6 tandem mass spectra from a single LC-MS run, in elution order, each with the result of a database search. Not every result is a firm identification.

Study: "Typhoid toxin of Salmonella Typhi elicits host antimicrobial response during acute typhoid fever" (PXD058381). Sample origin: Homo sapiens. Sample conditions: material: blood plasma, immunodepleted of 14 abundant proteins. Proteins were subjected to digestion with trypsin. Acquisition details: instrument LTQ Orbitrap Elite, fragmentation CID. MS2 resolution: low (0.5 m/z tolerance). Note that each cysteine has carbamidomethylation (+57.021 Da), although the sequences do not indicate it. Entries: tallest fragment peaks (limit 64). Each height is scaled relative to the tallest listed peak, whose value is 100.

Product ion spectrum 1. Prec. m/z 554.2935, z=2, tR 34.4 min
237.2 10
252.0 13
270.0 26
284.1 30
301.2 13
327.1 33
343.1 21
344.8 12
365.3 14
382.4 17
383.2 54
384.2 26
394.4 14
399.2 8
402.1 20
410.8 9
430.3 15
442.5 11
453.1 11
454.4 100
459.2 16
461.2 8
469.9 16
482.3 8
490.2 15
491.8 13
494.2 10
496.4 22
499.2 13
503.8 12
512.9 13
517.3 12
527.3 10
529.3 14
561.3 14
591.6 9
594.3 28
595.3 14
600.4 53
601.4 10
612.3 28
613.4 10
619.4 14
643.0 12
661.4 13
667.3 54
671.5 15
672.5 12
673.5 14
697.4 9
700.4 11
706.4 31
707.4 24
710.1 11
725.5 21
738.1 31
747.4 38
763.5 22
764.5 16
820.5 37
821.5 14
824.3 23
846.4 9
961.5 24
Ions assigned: y2 at 284.1, y3 at 383.2, y4 at 496.4, y6 at 706.4, y7 at 763.5, y7++ at 382.4, y8 at 820.5, y8++ at 410.8, y9++ at 454.4, b5 at 402.1, b6 at 499.2, b7 at 612.3, b9 at 824.3, b10 at 961.5, y3-H2O at 365.3, b3-H2O at 270.0, b4-H2O at 327.1, b7-H2O at 594.3, b7-H2O isotope at 595.3, b7 isotope at 613.4, y8 isotope at 821.5
Possible identities:
1) (+27.99)-GDSGGPLIVHK 85%
Theoretical neutral mass: 1106.5720 Da | Precursor mass error: +0.4 ppm

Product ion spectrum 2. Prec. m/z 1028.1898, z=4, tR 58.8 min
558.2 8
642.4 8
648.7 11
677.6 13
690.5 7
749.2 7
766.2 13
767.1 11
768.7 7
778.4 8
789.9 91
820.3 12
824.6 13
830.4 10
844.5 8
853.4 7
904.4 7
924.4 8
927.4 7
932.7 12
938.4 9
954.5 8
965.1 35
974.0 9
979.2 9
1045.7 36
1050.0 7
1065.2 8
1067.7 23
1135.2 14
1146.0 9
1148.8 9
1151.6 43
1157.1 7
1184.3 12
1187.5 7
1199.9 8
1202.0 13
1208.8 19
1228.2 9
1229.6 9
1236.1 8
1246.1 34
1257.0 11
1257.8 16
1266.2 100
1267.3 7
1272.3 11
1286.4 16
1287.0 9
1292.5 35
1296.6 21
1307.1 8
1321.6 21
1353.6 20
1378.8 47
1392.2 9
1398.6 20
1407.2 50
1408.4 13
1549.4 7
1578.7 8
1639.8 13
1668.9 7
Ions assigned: y6 at 690.5, y7 at 853.4, y10 at 1296.6, y10++ at 648.7, y11 at 1353.6, y11++ at 677.6, y13 at 1578.7, y13++ at 789.9, y15++ at 904.4, y18++ at 1067.7, y21++ at 1307.1, y29+++ at 1157.1, y33+++ at 1292.5, b9 at 954.5, b15++ at 830.4, b18++ at 1045.7, b20++ at 1151.6, b21++ at 1208.8, b22++ at 1266.2, b22+++ at 844.5, b24++ at 1378.8, b25++ at 1407.2, b25+++ at 938.4, b32+++ at 1246.1, b22-H2O++ at 1257.0, y34+++ or b34+++ at 1321.6
Possible identities:
1) FSPATHPSEGLEENYCRNPDNDPQGPWCYTTDPEK picked at isotope +1 75%
2) FSPATHPSEGLEENYCRN(+0.98)PDNDPQGPWCYTTDPEK 5%
The 1 Da shift has two readings: isotope or deamidation.

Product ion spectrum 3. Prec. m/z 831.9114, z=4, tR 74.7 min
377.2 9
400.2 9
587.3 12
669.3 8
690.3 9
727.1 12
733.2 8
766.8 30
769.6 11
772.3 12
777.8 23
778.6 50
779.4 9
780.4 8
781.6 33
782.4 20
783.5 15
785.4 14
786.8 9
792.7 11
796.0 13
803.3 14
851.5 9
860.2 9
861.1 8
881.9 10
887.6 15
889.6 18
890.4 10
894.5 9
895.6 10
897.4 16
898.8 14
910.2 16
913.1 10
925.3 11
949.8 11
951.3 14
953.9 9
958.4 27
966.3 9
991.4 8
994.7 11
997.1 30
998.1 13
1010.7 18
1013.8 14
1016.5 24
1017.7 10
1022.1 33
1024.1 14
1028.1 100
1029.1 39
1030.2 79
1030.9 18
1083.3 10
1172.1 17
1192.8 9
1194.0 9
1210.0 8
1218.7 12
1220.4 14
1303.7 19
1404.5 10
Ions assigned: -
Possible identities: no reliable match

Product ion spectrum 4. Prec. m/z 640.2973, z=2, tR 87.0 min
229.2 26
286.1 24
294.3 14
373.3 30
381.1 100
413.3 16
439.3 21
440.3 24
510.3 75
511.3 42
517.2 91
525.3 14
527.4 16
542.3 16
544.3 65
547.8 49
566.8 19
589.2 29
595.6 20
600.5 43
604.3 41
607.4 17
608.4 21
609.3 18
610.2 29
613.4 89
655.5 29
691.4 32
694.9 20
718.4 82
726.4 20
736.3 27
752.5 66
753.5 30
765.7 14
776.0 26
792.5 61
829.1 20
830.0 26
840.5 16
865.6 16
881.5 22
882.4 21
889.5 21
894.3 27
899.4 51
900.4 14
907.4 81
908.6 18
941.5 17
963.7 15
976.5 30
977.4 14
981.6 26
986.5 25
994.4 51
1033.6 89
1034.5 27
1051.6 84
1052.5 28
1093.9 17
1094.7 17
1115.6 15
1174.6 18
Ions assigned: y2 at 294.3, y3 at 381.1, y4 at 544.3, y5 at 691.4, y6 at 792.5, y7 at 907.4, y8 at 994.4, y9 at 1051.6, b2 at 229.2, b3 at 286.1, b4 at 373.3, b6 at 589.2, b7 at 736.3, b8 at 899.4, b9 at 986.5, y4-NH3 at 527.4, y7-H2O at 889.5, y8-H2O at 976.5, b7-H2O at 718.4, b8-H2O at 881.5, b10-H2O at 1115.6, b8 isotope at 900.4, y7 isotope at 908.6, y8-H2O isotope at 977.4, y9 isotope at 1052.5
Possible identities:
1) (+27.99)-TVGSDTFYSFK 85%
Theoretical neutral mass: 1278.5768 Da | Precursor mass error: +2.5 ppm

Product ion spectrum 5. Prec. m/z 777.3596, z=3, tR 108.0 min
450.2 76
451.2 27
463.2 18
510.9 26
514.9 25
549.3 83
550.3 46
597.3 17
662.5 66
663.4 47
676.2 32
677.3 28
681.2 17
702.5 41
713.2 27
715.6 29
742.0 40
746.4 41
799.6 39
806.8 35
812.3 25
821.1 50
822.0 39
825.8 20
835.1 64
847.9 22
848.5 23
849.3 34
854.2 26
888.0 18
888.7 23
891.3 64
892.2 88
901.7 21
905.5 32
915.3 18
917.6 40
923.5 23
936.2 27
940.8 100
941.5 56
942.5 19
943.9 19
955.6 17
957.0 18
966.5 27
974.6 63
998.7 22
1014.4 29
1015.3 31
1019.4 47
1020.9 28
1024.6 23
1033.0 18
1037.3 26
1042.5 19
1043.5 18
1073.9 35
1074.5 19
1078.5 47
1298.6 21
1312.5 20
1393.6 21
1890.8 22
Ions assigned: y3 at 450.2, y4 at 549.3, y5 at 662.5, y6 at 848.5, y7 at 905.5, y9 at 1019.4, y15++ at 901.7, y18++ at 1073.9, b8 at 966.5, b13++ at 713.2, b14++ at 742.0, b15++ at 835.1, b16++ at 891.3, b17++ at 940.8, b18++ at 1014.4, b19++ at 1078.5, b15-H2O++ at 825.8, y3 isotope at 451.2
Possible identities:
1) ALPVFCDM(+31.99)DTEGGGWLVFQR 90%
Theoretical neutral mass: 2329.0507 Da | Precursor mass error: +2.7 ppm

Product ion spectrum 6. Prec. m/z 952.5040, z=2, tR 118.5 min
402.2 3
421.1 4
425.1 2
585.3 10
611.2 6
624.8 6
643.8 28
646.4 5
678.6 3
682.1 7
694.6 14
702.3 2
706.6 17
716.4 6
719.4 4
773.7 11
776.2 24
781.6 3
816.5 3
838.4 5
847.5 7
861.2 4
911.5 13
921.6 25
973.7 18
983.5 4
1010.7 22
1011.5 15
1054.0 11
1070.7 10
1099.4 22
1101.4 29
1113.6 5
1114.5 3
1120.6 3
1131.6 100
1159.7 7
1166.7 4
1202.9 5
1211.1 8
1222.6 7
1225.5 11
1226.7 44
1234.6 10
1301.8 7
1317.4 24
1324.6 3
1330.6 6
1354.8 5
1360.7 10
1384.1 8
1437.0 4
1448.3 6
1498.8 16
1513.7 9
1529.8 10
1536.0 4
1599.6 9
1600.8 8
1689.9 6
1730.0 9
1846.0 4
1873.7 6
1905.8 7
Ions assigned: y5 at 678.6, y8 at 921.6, y10 at 1131.6, y12 at 1301.8, b9 at 983.5, b10 at 1070.7, b12 at 1226.7, b16 at 1730.0, y7-H2O at 816.5, b5-H2O at 585.3
Possible identities:
1) (+27.99)-VTLTCVAPLSGVDFQLR 90%
Theoretical neutral mass: 1902.9873 Da | Precursor mass error: +3.2 ppm